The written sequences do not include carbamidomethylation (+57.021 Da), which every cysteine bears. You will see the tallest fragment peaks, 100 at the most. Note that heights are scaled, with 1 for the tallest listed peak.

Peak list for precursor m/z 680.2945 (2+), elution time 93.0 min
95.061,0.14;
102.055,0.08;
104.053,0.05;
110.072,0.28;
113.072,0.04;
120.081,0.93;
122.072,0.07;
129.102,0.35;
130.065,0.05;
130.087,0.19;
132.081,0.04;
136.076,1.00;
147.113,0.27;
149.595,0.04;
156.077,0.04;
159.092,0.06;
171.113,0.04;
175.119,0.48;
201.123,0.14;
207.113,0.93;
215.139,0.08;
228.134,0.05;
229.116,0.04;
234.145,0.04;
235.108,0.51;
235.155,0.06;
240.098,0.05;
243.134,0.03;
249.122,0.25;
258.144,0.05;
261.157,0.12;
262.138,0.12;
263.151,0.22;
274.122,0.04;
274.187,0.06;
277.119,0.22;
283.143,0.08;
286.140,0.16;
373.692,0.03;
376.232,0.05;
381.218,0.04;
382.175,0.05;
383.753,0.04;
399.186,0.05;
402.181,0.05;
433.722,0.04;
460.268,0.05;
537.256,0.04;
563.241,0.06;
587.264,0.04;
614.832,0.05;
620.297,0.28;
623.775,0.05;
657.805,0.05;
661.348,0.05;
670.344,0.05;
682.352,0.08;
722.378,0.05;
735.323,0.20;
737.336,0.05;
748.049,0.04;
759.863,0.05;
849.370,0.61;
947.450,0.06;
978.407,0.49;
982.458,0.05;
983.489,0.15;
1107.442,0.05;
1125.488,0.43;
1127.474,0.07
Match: AYFENDCWVR
Reliability: near certain
Close rivals: none
Modifications: only the fixed ones | Elemental formula: C61H82N16O18S | Theoretical neutral mass: 1358.5714 Da | Precursor error: +2.3 ppm | Neutral mass: 1358.574 Da
Interpreted peaks: 102.055 imm E, 120.081 imm F, 136.076 imm Y, 159.092 imm W, 175.119 y1, 207.113 a2, 235.108 b2, 249.122 internal-FE-CO, 274.187 y2, 277.119 internal-FE, 382.175 b3, 460.268 y3, 563.241 y8 2+, 620.297 y4, 735.323 y5, 849.370 y6, 978.407 y7, 1125.488 y8

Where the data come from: Organism of origin: Homo sapiens. Method development for a DNA pull-down combined with on-bead digestion and dimethyl labeling or label-free LC-MS/MS quantification to identify transcription factors binding specific DNA motifs. Pull-down conditions (digestion, detergent, extract and DNA amounts) are optimised with an SP1 motif, then applied to GATA1, RUNX1 and SP1 motifs in K562 cells, primary foreskin fibroblasts and PBMCs, alongside deep nuclear proteomes of K562 and PBMCs. Experimental condition: material: peripheral blood mononuclear cell nuclear extract; treatment: none (nuclear proteome); extract: nuclear extract, FASP digest; method: label-free, SAX fractionation; fraction: SAX pH 4. Fragmentation = HCD.